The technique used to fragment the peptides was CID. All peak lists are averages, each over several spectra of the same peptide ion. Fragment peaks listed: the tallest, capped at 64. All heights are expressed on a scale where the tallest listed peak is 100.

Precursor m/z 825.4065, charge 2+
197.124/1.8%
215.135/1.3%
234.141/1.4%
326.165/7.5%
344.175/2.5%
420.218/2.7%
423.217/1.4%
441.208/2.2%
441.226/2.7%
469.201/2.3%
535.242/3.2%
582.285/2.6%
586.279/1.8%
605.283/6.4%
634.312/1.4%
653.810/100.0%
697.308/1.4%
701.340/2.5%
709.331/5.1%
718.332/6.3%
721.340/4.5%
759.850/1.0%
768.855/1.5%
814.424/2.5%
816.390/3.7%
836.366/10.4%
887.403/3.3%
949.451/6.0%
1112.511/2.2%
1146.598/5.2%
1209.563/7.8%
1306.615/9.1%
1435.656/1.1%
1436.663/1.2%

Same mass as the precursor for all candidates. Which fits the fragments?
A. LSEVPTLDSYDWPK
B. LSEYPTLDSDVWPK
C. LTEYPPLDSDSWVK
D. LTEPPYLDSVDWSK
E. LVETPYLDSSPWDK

Chosen: D (LTEPPYLDSVDWSK). Compare the matched b and y ions: 1 for A, 1 for B, 13 for C, 20 for D and 1 for E.

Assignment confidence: firm
Fragment matches:
| m/z | ion |
|---|---|
| 234.14 | y2+ |
| 420.22 | y3+ |
| 535.24 | y4+ |
| 634.31 | y5+ |
| 721.34 | y6+ |
| 836.37 | y7+ |
| 949.45 | y8+ |
| 1112.51 | y9+ |
| 1209.56 | y10+ |
| 605.28 | y10++ |
| 1306.62 | y11+ |
| 653.81 | y11++ |
| 1435.66 | y12+ |
| 718.33 | y12++ |
| 768.86 | y13++ |
| 215.14 | b2+ |
| 344.18 | b3+ |
| 441.23 | b4+ |
| 701.34 | b6+ |
| 814.42 | b7+ |
| 709.33 | y12-H2O++ |
| 759.85 | y13-H2O++ |
| 197.12 | b2-H2O+ |
| 326.17 | b3-H2O+ |
| 423.22 | b4-H2O+ |
| 816.39 | prec-H2O++ |
| 586.28 | int. PPYLD |
| 1436.66 | y12+ M+1 |